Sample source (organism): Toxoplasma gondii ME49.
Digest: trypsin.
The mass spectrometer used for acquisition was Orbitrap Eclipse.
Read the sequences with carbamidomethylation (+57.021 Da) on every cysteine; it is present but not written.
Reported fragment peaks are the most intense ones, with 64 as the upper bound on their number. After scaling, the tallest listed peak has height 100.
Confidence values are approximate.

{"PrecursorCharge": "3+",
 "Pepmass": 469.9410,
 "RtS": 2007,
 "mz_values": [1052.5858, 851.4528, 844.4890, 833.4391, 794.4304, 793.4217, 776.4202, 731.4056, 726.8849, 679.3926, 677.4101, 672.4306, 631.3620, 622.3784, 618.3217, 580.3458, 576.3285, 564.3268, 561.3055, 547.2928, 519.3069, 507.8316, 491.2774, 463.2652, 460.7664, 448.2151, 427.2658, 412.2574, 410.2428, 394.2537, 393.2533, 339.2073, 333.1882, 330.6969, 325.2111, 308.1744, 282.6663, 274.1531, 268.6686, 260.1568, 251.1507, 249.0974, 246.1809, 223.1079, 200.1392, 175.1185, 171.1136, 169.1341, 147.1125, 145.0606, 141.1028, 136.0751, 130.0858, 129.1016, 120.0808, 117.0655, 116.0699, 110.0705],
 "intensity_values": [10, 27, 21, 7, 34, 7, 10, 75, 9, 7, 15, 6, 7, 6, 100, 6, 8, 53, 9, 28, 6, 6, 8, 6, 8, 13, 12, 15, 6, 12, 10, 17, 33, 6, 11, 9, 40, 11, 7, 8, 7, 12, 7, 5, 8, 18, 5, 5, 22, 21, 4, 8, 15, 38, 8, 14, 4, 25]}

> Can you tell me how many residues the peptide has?
13 residues in total.

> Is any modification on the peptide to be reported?
None.

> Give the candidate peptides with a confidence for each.
* KQVAHLLGLDASR, probability 99%

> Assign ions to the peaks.
imm. H: 110.0705
b2-H2O++: 120.0808
internal VA: 171.1136
y1: 175.1185
internal HL: 251.1507
b5-NH3++: 274.1531
b5++: 282.6663
internal VAH: 308.1744
b6-NH3++: 330.6969
y3: 333.1882
b6++: 339.2073
b4-NH3: 410.2428
b4: 427.2658
y4: 448.2151
y9++: 491.2774
b5: 564.3268
y11++: 576.3285
y6: 618.3217
b6: 677.4101
y7: 731.4056
y8: 844.4890
y10: 1052.5858

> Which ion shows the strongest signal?
The identity of the m/z 618.3217 peak is y6: the last 6 residues (GLDASR), charge 1+.

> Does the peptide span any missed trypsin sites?
Cleavage did not occur after K1; the total is 1.